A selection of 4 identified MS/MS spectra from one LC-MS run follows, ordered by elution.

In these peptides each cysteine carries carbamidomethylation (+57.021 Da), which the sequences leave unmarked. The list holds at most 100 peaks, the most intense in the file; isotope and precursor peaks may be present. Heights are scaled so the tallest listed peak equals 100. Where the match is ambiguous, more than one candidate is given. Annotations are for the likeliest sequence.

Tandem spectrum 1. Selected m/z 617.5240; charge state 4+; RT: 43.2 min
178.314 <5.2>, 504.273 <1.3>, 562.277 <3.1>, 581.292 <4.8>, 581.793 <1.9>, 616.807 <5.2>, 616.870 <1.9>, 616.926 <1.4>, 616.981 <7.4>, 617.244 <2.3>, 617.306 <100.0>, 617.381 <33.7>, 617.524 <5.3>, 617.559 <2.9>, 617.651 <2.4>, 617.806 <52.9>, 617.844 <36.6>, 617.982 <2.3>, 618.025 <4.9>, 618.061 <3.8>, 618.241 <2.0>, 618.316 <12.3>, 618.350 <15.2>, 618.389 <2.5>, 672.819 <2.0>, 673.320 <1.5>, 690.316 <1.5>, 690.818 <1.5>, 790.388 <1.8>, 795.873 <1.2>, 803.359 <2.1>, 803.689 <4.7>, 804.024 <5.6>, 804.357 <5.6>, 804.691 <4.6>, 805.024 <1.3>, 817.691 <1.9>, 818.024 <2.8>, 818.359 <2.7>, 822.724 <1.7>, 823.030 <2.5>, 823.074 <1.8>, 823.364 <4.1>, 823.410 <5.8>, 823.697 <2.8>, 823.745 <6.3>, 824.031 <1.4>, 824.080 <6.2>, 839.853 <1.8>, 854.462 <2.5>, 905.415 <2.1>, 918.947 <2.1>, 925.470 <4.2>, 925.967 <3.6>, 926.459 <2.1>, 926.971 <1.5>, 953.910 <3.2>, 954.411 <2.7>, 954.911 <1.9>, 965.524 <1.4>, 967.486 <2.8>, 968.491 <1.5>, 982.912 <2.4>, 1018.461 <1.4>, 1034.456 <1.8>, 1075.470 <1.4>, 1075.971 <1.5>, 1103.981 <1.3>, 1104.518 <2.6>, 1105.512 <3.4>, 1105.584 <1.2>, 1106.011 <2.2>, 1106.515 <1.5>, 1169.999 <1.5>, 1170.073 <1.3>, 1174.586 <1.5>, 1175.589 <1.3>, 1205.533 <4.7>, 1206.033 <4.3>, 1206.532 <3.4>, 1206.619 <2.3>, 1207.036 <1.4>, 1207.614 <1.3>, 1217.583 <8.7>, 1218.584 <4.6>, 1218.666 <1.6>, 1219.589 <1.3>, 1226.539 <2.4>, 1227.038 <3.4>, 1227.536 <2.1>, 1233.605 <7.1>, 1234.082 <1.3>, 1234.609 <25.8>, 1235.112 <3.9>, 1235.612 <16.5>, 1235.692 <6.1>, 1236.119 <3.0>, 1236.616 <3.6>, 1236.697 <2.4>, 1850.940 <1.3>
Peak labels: 1175.589 y11, 504.273 z5, 839.853 z15(2+), 953.910 z17(2+) +DI, 562.277 c4, 790.388 c6 +DI, 905.415 c7 +D, 1034.456 c8 +E, 982.912 c16(2+), 1075.470 c18(2+) +KG, 1103.981 c19(2+) +G, 617.524 prec(4+), 823.030 prec(3+), 823.364 prec(3+) 13C, 823.697 prec(3+) 13C2, 824.031 prec(3+) 13C3, 954.411 z17(2+) 13C, 954.911 z17(2+) 13C2, 1075.971 c18(2+) 13C
Rank 1: QQCKDIDECDIVPDACKGGMK
Match probability: 0.99
Formula: C98H163N29O37S4 | Error: +0.9 ppm | Bond coverage: 8 of 20 | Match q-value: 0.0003

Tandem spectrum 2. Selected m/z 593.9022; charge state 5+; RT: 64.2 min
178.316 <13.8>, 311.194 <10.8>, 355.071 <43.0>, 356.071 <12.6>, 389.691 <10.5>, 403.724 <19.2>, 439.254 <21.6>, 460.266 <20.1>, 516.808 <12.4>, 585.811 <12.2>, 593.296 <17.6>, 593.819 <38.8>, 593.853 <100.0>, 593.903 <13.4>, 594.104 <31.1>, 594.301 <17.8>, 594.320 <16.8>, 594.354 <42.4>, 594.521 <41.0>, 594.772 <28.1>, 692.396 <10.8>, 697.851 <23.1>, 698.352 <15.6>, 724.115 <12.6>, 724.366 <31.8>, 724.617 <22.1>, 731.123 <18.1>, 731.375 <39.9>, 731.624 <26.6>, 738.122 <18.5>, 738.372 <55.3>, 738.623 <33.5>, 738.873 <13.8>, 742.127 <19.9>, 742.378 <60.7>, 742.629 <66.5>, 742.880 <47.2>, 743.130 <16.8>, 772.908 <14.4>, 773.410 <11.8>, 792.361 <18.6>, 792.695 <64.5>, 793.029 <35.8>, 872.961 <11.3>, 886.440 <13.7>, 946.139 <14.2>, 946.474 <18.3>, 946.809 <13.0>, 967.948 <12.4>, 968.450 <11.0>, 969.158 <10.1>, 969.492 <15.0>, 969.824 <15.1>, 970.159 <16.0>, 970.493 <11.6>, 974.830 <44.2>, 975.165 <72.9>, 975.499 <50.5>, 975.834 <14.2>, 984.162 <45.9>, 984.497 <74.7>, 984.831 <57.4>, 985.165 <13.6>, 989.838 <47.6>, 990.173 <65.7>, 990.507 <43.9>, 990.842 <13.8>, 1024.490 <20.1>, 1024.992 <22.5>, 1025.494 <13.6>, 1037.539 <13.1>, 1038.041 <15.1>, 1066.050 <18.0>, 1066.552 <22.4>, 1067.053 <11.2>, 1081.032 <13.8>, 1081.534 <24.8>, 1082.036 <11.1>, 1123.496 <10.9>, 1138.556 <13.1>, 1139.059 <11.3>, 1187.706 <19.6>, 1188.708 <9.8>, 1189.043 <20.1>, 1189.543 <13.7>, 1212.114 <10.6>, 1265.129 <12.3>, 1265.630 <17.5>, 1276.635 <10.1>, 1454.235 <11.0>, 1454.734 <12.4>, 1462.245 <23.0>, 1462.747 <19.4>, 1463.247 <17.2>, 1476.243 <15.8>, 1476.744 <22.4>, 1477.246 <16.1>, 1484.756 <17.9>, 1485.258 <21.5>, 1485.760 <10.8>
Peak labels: 724.366 y5, 697.851 y12(2+), 967.948 z17(2+), 1024.490 z18(2+) +L, 1081.032 z19(2+) +L, 311.194 c2 +HR, 439.254 c3 +Q, 692.396 c6 +GPV, 403.724 c7(2+) +N, 460.266 c8(2+) +L, 516.808 c9(2+) +L, 872.961 c16(2+), 1037.539 c19(2+) +EVT, 1066.050 c20(2+) +G, 946.139 c25(3+), 593.903 prec(5+), 742.127 prec(4+), 594.104 prec(5+) 13C, 594.301 prec(5+) 13C2, 698.352 y12(2+) 13C, 742.378 prec(4+) 13C, 742.629 prec(4+) 13C2, 742.880 prec(4+) 13C3, 946.474 c25(3+) 13C, 946.809 c25(3+) 13C2, 968.450 z17(2+) 13C, 1024.992 z18(2+) 13C, 1025.494 z18(2+) 13C2, 1038.041 c19(2+) 13C, 1066.552 c20(2+) 13C, 1067.053 c20(2+) 13C2, 1081.534 z19(2+) 13C, 1082.036 z19(2+) 13C2
Rank 1: HRQGPVNLLSDPEQGVEVTGQYEREK
Match probability: 0.99
Formula: C126H201N39O44 | Error: +1.9 ppm | Bond coverage: 12 of 25 | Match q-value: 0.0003

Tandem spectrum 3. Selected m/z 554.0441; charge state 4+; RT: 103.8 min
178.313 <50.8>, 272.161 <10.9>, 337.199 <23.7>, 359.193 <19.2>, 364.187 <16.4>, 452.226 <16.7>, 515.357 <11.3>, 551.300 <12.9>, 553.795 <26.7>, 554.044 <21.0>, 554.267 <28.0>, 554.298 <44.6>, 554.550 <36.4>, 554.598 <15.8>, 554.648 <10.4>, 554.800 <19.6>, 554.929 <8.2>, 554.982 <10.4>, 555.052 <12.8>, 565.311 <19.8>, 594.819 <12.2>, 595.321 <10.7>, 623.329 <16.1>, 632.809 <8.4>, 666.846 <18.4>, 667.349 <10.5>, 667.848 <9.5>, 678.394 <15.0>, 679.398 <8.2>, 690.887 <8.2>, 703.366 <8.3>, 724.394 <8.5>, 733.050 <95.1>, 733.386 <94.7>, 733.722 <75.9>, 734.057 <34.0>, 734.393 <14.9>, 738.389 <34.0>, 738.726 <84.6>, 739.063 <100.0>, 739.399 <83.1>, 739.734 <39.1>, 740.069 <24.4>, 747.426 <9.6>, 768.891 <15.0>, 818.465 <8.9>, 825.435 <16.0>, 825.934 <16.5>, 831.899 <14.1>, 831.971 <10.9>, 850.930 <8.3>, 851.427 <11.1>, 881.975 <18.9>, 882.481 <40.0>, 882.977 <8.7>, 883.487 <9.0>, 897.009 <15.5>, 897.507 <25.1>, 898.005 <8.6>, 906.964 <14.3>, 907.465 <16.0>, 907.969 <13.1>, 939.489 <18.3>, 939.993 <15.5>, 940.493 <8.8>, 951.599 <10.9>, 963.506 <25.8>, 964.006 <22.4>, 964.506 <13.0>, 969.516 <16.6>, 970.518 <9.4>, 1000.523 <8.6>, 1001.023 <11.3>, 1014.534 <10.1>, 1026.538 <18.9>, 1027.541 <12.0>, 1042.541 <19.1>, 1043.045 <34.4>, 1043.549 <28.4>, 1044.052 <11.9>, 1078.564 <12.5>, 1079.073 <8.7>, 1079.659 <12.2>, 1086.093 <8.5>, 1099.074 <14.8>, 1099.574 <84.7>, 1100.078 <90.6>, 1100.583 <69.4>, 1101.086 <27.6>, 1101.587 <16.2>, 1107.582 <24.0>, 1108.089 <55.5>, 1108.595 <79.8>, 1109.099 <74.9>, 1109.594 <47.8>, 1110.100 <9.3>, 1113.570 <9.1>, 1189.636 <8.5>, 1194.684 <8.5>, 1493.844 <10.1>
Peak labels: 703.366 y13(2+), 818.465 z7, 551.300 z9(2+) +WP, 594.819 z10(2+) +S, 623.329 z11(2+) +G, 666.846 z12(2+) +S, 768.891 z14(2+) +FG, 881.975 z16(2+) +LL, 939.489 z17(2+) +D, 337.199 c2 +YR, 452.226 c3 +D, 565.311 c4 +L, 882.481 c7 +LFG, 969.516 c8 +S, 1026.538 c9 +G, 1113.570 c10 +S, 825.435 c14(2+), 906.964 c15(2+) +Y, 963.506 c16(2+) +L, 1042.541 c18(2+) +TG, 1189.636 z10+H, 632.809 b11-H2O(2+), 554.044 prec(4+), 738.389 prec(3+), 272.161 LTG internal, 554.298 prec(4+) 13C, 554.550 prec(4+) 13C2, 554.800 prec(4+) 13C3, 595.321 z10(2+) 13C, 667.349 z12(2+) 13C, 667.848 z12(2+) 13C2, 738.726 prec(3+) 13C, 739.063 prec(3+) 13C2, 739.399 prec(3+) 13C3, 825.934 c14(2+) 13C, 883.487 c7 13C, 907.465 c15(2+) 13C, 907.969 c15(2+) 13C2, 939.993 z17(2+) 13C, 940.493 z17(2+) 13C2, 964.006 c16(2+) 13C, 964.506 c16(2+) 13C2, 970.518 c8 13C, 1027.541 c9 13C, 1043.045 c18(2+) 13C, 1043.549 c18(2+) 13C2, 1044.052 c18(2+) 13C3
Rank 1: YRDLLFGSGSWPRPYLTGK
Match probability: 0.99
Formula: C104H153N27O27 | Error: +2.0 ppm | Bond coverage: 14 of 18 | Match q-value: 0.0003

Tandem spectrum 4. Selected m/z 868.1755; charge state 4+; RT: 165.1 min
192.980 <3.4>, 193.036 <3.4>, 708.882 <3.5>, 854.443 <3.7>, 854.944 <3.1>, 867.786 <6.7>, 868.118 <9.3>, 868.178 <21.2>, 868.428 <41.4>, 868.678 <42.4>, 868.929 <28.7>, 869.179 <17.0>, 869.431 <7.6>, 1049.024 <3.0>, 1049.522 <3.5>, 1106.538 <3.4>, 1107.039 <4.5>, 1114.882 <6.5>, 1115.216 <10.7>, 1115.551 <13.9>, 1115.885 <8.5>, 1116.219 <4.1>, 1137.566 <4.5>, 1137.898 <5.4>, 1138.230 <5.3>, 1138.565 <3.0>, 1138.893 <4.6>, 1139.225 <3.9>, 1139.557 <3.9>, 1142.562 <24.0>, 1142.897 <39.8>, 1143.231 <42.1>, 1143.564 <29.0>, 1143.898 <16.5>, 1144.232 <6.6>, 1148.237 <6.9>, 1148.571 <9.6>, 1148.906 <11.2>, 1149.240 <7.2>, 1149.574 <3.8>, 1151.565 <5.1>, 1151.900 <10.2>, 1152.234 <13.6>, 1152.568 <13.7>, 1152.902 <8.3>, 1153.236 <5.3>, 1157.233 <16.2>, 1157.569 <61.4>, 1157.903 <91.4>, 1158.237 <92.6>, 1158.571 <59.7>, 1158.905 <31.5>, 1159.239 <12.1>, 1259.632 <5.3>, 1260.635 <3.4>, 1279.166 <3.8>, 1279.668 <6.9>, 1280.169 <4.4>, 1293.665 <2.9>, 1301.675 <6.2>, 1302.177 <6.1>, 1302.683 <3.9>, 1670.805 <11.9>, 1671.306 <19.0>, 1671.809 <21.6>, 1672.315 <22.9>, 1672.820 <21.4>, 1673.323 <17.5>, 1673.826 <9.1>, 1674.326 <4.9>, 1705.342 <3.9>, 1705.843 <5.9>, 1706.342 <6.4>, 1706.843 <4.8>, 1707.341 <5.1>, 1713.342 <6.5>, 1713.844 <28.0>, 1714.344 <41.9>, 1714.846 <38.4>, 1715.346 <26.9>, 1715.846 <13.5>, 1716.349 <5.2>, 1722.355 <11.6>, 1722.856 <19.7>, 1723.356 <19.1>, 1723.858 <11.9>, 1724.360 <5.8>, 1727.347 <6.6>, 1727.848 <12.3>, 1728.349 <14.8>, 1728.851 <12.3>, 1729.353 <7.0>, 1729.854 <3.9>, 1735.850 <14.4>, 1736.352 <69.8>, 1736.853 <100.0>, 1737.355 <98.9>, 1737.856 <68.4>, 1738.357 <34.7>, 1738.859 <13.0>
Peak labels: 708.882 z12(2+), 854.443 z14(2+) +QY, 1049.024 z17(2+) +LEM(+15.99), 1106.538 z18(2+) +D, 1114.882 z28(3+), 1259.632 c11, 1670.805 c28(2+), 1137.566 b10-H2O, 868.178 prec(4+), 1157.233 prec(3+), 854.944 z14(2+) 13C, 868.428 prec(4+) 13C, 868.678 prec(4+) 13C2, 868.929 prec(4+) 13C3, 1049.522 z17(2+) 13C, 1107.039 z18(2+) 13C, 1115.216 z28(3+) 13C, 1115.551 z28(3+) 13C2, 1115.885 z28(3+) 13C3, 1138.565 b10-H2O 13C, 1157.569 prec(3+) 13C, 1157.903 prec(3+) 13C2, 1158.237 prec(3+) 13C3, 1260.635 c11 13C, 1671.306 c28(2+) 13C, 1671.809 c28(2+) 13C2, 1672.315 c28(2+) 13C3
Rank 1: (-17.03)-QVLDNLTMEKSDLEM(+15.99)QYETLQEELMALKK
Match probability: 0.90
Formula: C149H245N35O53S3 | Error: +0.4 ppm | Bond coverage: 6 of 28 | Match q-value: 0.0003

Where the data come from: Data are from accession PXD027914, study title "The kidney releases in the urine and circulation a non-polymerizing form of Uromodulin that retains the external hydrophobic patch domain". The biological material was derived from Homo sapiens. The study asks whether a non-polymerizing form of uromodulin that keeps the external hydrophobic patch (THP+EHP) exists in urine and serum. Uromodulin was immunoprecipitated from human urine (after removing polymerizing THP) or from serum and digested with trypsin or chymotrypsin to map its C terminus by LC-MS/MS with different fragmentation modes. Sample details: method: Orbitrap Fusion Lumos, trypsin digest, EThcD. Proteins were subjected to digestion with trypsin. Fragmented using EThcD.